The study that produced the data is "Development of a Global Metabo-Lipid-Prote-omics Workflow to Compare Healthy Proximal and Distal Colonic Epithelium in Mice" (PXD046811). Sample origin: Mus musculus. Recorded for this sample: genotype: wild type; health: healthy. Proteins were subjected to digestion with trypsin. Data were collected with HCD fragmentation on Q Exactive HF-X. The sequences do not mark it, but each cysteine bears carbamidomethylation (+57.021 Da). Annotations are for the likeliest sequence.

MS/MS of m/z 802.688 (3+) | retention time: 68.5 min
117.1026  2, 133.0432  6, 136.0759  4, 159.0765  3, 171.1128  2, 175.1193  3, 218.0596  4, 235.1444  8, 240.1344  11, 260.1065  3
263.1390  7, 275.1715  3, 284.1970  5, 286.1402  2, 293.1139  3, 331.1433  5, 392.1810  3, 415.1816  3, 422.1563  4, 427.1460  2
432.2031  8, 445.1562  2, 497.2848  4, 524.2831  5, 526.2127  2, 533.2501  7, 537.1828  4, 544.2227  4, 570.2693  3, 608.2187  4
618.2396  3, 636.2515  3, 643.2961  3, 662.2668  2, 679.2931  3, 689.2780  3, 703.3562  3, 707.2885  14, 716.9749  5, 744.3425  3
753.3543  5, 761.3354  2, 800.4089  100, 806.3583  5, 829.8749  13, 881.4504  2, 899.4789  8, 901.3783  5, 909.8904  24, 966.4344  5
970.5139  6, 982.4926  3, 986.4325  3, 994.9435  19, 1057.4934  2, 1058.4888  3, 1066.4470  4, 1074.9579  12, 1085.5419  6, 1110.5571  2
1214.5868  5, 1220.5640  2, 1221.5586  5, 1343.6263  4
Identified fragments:
- Imm-C(cam), 133.04
- b2, 159.08
- y1, 175.12
- b3-H2O, 240.13
- int CGL, 331.14
- y4, 524.28
- b6-H2O, 570.27
- y18+++, 716.97
- y12++, 744.34
- y6, 753.35
- y14++, 829.87
- y7, 881.45
- y15++, 909.89
- y16++, 966.43
- y8, 982.49
- y17-NH3++, 986.43
- y17++, 994.94
- b10, 1066.45
- y18++, 1074.96
- y9, 1110.56
ID: GTVCGLCGNFDDQTKNDFTTR (almost certain, 99%)
PTMs: only the fixed ones; Backbone bonds with an ion: 14 of 20; Protein's organism: Mus musculus; Precursor neutral mass: 2405.042 Da; Stretches of unproven order: G1-T2, G8-N9, N16-D17, F18-T20
Likely also present: VYEEDAVPGLTPCR/2 at m/z 803.38, with b2 263.14, b3 392.18, y3 432.20, y4 533.25, b5 636.25, y6 703.36, b6 707.29, y7 800.41, b7 806.36, y8 899.48, y9 970.51, y10 1085.54, y11 1214.59, y12 1343.63